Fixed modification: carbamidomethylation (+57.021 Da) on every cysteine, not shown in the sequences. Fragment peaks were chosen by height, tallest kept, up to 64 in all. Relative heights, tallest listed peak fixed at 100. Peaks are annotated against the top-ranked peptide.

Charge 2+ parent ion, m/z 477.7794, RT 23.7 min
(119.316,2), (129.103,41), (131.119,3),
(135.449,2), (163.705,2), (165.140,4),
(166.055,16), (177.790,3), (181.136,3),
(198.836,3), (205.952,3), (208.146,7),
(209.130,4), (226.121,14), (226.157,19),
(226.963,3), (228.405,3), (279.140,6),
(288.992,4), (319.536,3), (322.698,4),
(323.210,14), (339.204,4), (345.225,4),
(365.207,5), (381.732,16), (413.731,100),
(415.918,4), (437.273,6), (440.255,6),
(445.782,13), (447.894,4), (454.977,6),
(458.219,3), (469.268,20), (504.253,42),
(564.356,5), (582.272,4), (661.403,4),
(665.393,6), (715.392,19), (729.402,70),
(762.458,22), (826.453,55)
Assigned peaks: 166.055 (y1), 279.140 (y2), 504.253 (y4), 729.402 (y6), 365.207 (y6²⁺), 826.453 (y7), 413.731 (y7²⁺), 226.157 (b2), 323.210 (b3), 440.255 (y4-CH4SO), 762.458 (y7-CH4SO), 381.732 (y7-CH4SO²⁺), 208.146 (b2-H2O), 209.130 (b2-NH3), 445.782 (precursor-CH4SO²⁺), 469.268 (precursor-NH3²⁺), 226.121 (internal-PQ), 339.204 (internal-PQL), 564.356 (internal-PKPQL)
Top candidate: KPPKPQLM(ox)
Est. probability: 99%
Formula: C43H75N11O11S; Theoretical neutral mass: 953.5368 Da; Explained intensity: 75%; Cleavages seen: 6 of 7; Species: Homo sapiens

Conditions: The specimen is from Homo sapiens. For these spectra the fragmentation method was HCD.